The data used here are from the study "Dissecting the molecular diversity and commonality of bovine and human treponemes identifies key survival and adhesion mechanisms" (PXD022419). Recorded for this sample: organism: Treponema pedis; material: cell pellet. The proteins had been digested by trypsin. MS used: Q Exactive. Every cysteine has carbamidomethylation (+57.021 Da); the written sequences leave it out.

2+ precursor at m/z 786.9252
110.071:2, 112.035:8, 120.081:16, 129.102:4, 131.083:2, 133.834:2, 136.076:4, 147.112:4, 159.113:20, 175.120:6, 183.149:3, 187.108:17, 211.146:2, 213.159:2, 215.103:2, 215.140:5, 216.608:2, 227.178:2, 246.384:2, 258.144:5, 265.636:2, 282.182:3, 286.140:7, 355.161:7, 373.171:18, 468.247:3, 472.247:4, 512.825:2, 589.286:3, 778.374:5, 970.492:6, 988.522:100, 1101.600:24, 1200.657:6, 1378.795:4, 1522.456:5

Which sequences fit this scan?
* SVADVLPLASWTASR: very strong, 99%

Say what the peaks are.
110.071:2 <?>, 112.035:8 <?>, 120.081:16 <?>, 129.102:4 <?>, 131.083:2 <?>, 133.834:2 <?>, 136.076:4 <?>, 147.112:4 <?>, 159.113:20 <a2>, 175.120:6 <y1>, 183.149:3 <?>, 187.108:17 <b2>, 211.146:2 <?>, 213.159:2 <int VL>, 215.103:2 <int DV>, 215.140:5 <?>, 216.608:2 <?>, 227.178:2 <?>, 246.384:2 <?>, 258.144:5 <b3>, 265.636:2 <?>, 282.182:3 <int PLA>, 286.140:7 <int VAD>, 355.161:7 <b4-H2O>, 373.171:18 <b4>, 468.247:3 <?>, 472.247:4 <b5>, 512.825:2 <?>, 589.286:3 <?>, 778.374:5 <y7>, 970.492:6 <y9-H2O>, 988.522:100 <y9>, 1101.600:24 <y10>, 1200.657:6 <y11>, 1378.795:4 <?>, 1522.456:5 <?>

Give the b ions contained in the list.
b2, b3, b4 and b5.

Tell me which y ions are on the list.
y1, y7, y9, y10 and y11.

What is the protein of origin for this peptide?
Uncharacterized protein (TPE_1939, S6A0X7, Treponema pedis), residues 272 to 286.